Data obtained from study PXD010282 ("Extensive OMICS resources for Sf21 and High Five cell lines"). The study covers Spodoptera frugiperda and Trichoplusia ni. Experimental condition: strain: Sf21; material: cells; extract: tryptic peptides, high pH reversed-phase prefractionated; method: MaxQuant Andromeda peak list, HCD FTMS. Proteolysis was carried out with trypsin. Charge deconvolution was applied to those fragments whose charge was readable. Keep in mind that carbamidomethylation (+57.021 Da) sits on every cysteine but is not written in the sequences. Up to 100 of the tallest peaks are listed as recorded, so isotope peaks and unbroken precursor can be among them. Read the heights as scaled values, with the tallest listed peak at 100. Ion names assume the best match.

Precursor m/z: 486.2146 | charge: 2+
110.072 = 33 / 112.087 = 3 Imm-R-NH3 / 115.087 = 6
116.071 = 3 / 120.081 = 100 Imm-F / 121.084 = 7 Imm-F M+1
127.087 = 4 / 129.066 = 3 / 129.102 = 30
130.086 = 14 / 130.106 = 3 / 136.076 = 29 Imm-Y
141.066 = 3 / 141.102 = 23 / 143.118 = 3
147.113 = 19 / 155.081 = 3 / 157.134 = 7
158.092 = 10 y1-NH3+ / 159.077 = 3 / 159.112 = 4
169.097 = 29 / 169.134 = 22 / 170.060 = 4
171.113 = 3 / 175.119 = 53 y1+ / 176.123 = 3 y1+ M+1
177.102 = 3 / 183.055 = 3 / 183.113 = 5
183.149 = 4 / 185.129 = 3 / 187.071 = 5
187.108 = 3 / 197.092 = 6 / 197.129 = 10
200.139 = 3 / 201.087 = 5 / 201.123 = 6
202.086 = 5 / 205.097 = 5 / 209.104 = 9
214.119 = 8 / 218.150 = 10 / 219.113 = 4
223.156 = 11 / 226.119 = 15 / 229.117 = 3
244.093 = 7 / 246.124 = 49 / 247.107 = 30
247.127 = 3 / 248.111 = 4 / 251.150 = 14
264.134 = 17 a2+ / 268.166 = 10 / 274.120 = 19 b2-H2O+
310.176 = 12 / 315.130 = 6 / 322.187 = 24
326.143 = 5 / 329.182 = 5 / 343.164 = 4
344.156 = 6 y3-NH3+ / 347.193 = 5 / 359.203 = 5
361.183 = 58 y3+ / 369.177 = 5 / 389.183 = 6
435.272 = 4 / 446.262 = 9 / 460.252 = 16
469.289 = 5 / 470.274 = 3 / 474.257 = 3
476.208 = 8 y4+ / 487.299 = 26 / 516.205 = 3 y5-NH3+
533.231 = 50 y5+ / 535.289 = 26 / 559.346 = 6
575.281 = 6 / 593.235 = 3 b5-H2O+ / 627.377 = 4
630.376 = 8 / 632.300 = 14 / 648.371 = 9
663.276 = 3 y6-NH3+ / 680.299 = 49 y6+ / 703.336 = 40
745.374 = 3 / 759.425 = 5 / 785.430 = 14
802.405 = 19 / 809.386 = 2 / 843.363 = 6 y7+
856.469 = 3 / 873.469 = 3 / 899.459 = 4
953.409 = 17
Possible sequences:
1) QYFGDGER [almost certain, 99%]
Modified residues: none | Monoisotopic mass: 970.4145 Da | Error: +0.2 ppm | Matched intensity: 35% | Cleavages seen: 6 of 7 | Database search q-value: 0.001 | Residues whose order the peaks leave open: G6-E7